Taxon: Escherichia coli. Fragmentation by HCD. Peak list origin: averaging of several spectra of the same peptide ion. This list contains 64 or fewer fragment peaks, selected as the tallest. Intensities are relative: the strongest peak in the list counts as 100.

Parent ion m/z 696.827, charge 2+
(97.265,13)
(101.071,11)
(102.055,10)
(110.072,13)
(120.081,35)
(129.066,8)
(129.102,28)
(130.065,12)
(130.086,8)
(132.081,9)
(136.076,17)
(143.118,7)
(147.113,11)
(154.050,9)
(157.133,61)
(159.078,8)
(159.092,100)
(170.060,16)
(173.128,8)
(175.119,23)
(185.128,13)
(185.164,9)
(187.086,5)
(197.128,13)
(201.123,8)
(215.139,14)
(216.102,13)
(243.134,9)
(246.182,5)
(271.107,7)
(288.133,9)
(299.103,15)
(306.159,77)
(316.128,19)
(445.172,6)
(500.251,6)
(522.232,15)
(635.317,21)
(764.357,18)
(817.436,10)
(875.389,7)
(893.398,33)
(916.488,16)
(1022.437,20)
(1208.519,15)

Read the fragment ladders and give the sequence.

With a charge of 2+, the precursor at m/z 696.827 amounts to 1391.639 Da as a neutral molecule.

With water plus a proton (19.018) as the starting point, the y ladder from the C-terminus reads:
y1 175.119: +156.101 = R
y2 306.159: +131.040 = M
y4 522.232: +216.073 = tentatively D + T, or E + S, order unknown
y5 635.317: +113.085 = L/I
y6 764.357: +129.040 = E
y7 893.398: +129.041 = a mass that would fit E
y8 1022.437: +129.039 = E
y9 1208.519: +186.082 = W
Last y ion to whole peptide (MH+): 184.13 = tentatively A + L/I, order unknown

b ladder as read from the N-terminus, with a proton (1.007) as the base:
b2 185.128: +184.121 = tentatively A + L/I, order unknown
b4 500.251: +315.123 = tentatively E + W, order unknown

Result: (184.121 Da)WE(129.041 Da)EL(216.073 Da)MR, incomplete where a mass is shown. Leu and Ile weigh the same, so both are written L.

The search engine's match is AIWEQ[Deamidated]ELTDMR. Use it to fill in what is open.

AI weighs 184.121, for the gap of 184.121.
Q[Deamidated] weighs 129.043, for the gap of 129.041.
TD weighs 216.075, for the gap of 216.073.
Calculated mass 1391.639 Da; observed 1391.639 Da.

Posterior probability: 99%
Ions assigned: [(102.055, "E immonium"), (157.133, "a2"), (159.092, "W immonium"), (175.119, "y1"), (185.128, "b2"), (197.128, "int LT-H2O"), (215.139, "int LT"), (243.134, "int EL"), (288.133, "int WE-CO"), (306.159, "y2"), (316.128, "int WE"), (445.172, "int WEQ[Deamidated]"), (500.251, "b4"), (522.232, "y4"), (635.317, "y5"), (764.357, "y6"), (875.389, "y7-H2O"), (893.398, "y7"), (1022.437, "y8"), (1208.519, "y9")]